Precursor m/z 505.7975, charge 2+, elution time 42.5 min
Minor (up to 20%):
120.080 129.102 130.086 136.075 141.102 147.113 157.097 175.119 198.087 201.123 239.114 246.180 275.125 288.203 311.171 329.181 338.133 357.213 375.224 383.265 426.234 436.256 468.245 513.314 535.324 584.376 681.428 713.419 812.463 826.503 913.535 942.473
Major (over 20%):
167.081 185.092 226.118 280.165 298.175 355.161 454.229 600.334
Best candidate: PSLIPQEVK
Posterior probability: 99%
Alternatives: -
Modifications: none; Theoretical neutral mass: 1009.5808 Da; Bonds covered: 7 of 8
Ion assignments: 147.113 y_1; 246.180 y_2; 375.224 y_3; 600.334 y_5; 713.419 y_6; 357.213 y_6^2; 826.503 y_7; 913.535 y_8; 185.092 b_2; 298.175 b_3; 129.102 y_1-H2O; 130.086 y_1-NH3; 167.081 b_2-H2O; 280.165 b_3-H2O; 157.097 a_2; 201.123 int(SL); 226.118 int(PQ); 355.161 int(PQE); 454.229 int(PQEV); 468.245 int(IPQE)

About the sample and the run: The analysed material came from Mus musculus. Transient transfection, RIPA lysis, streptavidin or GFP-trap agarose pulldown, on-bead or TFE-elution trypsin digestion; nano-RP C18 LC-MS/MS on Q Exactive Plus, positive mode, top-15 DDA. Conditions of this sample: strain: Neuro-2a; material: cell lysate pulldown; genotype: GFP-ataxin-1[85Q] expression; treatment: arsenite; dose: 300 uM; time: 1 h arsenite after 24 h transfection; extract: GFP-trap pulldown. The proteins underwent trypsin digestion.